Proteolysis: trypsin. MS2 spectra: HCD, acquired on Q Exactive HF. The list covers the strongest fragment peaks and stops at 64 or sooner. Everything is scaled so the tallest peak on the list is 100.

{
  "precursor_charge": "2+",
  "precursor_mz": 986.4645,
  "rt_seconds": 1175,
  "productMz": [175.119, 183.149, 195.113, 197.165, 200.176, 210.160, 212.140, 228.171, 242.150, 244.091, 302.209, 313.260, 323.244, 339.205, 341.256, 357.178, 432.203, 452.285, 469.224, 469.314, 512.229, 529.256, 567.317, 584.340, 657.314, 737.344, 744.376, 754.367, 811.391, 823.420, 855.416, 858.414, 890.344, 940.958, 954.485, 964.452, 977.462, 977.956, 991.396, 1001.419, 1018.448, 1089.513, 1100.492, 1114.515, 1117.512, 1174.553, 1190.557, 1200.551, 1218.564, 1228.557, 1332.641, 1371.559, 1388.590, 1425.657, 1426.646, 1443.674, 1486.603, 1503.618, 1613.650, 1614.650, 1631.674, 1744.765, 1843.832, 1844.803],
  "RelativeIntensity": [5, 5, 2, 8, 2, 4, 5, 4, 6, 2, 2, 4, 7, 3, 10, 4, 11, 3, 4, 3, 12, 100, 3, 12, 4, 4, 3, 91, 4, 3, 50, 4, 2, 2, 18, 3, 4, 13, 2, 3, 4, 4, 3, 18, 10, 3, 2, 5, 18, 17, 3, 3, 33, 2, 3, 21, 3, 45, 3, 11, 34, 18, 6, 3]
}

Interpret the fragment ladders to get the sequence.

The precursor at m/z 986.4645, charge 2+, has a neutral mass of 1970.914 Da.

The y series is read from the C-terminus and starts from water plus a proton (19.018):
y1 175.119: +156.101 = R
y3 432.203: +257.084 = a gap that could be C(+57.02) + P, or E + Q
y4 529.256: +97.053 = P
y5 657.314: +128.058 = Q
y6 754.367: +97.053 = P
y7 855.416: +101.049 = T
y8 954.485: +99.069 = V
y9 1114.515: +160.030 = C(+57.02)
y10 1228.557: +114.042 = N
y11 1388.590: +160.033 = C(+57.02)
y12 1503.618: +115.028 = D
y13 1631.674: +128.056 = Q
y14 1744.765: +113.091 = L/I
y15 1843.832: +99.067 = V
Subtracting the last y ion from MH+: 128.09 = K

From a start of one proton (1.007), the b ions read from the N-terminal end:
b2 228.171: +227.164 = a gap that could be K + V
b3 341.256: +113.085 = L/I
b4 469.314: +128.058 = Q
b5 584.340: +115.026 = D
b6 744.376: +160.036 = C(+57.02)
b7 858.414: +114.038 = N
b8 1018.448: +160.034 = C(+57.02)
b9 1117.512: +99.064 = V
b10 1218.564: +101.052 = T
b12 1443.674: +225.110 = a gap that could be P + Q

Putting the steps together: KVLQDC[+57.0215]NC[+57.0215]VTPQP<257.084>R. This is not a full sequence. Any L could be I.

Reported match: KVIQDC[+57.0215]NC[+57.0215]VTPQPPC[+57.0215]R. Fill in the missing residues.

PC[+57.0215] weighs 257.083, for the gap of 257.084.
Its calculated mass is 1970.912 Da, and the precursor gives 1970.914.

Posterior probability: 0.99
Identified fragments: y1 175.119, y3 432.203, y4 529.256, y5 657.314, y6 754.367, y7 855.416, y8 954.485, y9 1114.515, y10 1228.557, y11 1388.590, y12 1503.618, y13 1631.674, y14 1744.765, y15 1843.832, b2 228.171, b3 341.256, b4 469.314, b5 584.340, b6 744.376, b7 858.414, b8 1018.448, b9 1117.512, b10 1218.564, b12 1443.674, y4-NH3 512.229, y6-NH3 737.344, y11-NH3 1371.559, y13-NH3 1614.650, b2-H2O 210.160, b3-H2O 323.244, b4-NH3 452.285, b5-NH3 567.317, b8-NH3 1001.419, b9-NH3 1100.492, b10-H2O 1200.551, b12-H2O 1425.657, b12-NH3 1426.646, a2 200.176, a3 313.260, a9 1089.513, parent-H2O++ 977.462, parent-NH3++ 977.956, int. PP 195.113, int. IQ 242.150, int. QD 244.091, int. IQD 357.178